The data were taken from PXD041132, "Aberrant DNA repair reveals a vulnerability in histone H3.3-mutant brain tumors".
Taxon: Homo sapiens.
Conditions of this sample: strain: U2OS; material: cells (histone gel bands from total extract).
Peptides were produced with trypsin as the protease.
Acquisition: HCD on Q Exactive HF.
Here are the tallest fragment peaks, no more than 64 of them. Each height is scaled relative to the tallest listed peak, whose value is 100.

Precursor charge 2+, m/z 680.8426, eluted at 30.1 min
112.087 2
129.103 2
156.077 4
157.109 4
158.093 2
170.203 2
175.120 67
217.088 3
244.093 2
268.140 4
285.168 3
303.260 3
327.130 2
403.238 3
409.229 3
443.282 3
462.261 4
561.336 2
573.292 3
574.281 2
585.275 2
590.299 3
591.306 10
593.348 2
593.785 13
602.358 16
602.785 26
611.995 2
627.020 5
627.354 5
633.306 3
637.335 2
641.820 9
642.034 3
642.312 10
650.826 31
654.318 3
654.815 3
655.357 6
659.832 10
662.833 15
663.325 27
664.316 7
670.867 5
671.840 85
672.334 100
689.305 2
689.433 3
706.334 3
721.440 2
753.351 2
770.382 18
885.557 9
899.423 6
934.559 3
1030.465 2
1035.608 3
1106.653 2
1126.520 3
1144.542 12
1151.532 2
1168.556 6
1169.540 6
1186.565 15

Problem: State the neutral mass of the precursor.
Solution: 1359.671 Da, from (m/z − 1.00728) × 2.

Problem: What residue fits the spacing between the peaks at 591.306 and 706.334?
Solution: The separation is 115.028, consistent with aspartate (D) at residue mass 115.027.

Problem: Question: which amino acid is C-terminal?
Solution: R, arginine.

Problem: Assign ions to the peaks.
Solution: 112.087 (immonium R-NH3) | 157.109 (y1-H2O) | 158.093 (y1-NH3) | 175.120 (y1) | 268.140 (b2-NH3) | 285.168 (b2) | 462.261 (y3) | 573.292 (y4-H2O) | 574.281 (y4-NH3) | 585.275 (b9-NH3++) | 591.306 (y4) | 593.785 (b9++) | 655.357 (b5) | 671.840 (precursor-H2O++) | 672.334 (precursor-NH3++) | 689.305 (y5-NH3) | 706.334 (y5) | 753.351 (b6-NH3) | 770.382 (b6) | 899.423 (b7) | 1030.465 (b8) | 1168.556 (b9-H2O) | 1169.540 (b9-NH3) | 1186.565 (b9)

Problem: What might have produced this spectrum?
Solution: QRLQEDEMRR (0.99)

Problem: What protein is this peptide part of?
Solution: UBX domain-containing protein 1 (UBXN1, Q04323), residues 136 to 145.

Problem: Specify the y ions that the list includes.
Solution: y1, y3, y4 and y5.

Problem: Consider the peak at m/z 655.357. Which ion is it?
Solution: The ion b5 gives the peak at m/z 655.357; it corresponds to the first 5 residues (QRLQE), charge 1+.

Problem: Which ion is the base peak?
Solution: m/z: 672.334 | Ion: precursor-NH3++ | Description: the whole peptide after loss of ammonia